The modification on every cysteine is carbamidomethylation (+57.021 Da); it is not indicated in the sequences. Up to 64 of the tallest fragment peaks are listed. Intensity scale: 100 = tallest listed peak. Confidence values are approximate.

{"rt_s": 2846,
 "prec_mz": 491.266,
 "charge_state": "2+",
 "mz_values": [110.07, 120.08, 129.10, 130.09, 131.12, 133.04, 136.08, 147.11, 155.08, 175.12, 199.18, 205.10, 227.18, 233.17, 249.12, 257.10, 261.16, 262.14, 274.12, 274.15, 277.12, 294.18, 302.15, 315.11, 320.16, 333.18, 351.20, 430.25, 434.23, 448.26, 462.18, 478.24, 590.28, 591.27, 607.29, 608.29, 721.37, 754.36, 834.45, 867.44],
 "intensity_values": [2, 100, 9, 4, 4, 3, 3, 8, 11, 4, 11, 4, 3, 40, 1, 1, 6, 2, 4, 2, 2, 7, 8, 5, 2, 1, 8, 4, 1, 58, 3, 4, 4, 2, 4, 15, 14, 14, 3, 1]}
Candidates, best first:
1. FIICPGFK, 99%
Modifications: only the fixed ones
Chemical formula: C48H72N10O10S
Calculated monoisotopic mass: 980.5154 Da
Cleavages seen: 7 of 7
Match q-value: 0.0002
From protein: Membrane lipoprotein TmpC (TPE_1411, S6A3W3)
Observed mass: 980.517 Da
Peak identities: 147.11: y1, 294.18: y2, 351.20: y3, 448.26: y4, 608.29: y5, 721.37: y6, 834.45: y7, 261.16: b2, 129.10: y1-18, 130.09: y1-17, 430.25: y4-18, 233.17: a2, 155.08: PG internal, 199.18: II-28 internal, 227.18: II internal, 274.12: IC internal, 302.15: PGF internal, 315.11: CPG internal, 462.18: CPGF internal, 120.08: imm(F), 133.04: imm(C(cam))

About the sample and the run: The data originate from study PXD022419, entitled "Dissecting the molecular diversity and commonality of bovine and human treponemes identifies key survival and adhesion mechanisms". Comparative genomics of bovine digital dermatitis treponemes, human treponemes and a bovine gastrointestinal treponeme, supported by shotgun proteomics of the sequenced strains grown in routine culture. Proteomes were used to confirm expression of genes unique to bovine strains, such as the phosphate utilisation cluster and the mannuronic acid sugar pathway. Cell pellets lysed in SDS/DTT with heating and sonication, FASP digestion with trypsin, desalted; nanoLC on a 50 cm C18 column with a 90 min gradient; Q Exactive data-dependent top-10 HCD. Sample details: organism: Treponema pedis; material: cell pellet. Enzyme: trypsin. What were the spectra measured on? Q Exactive.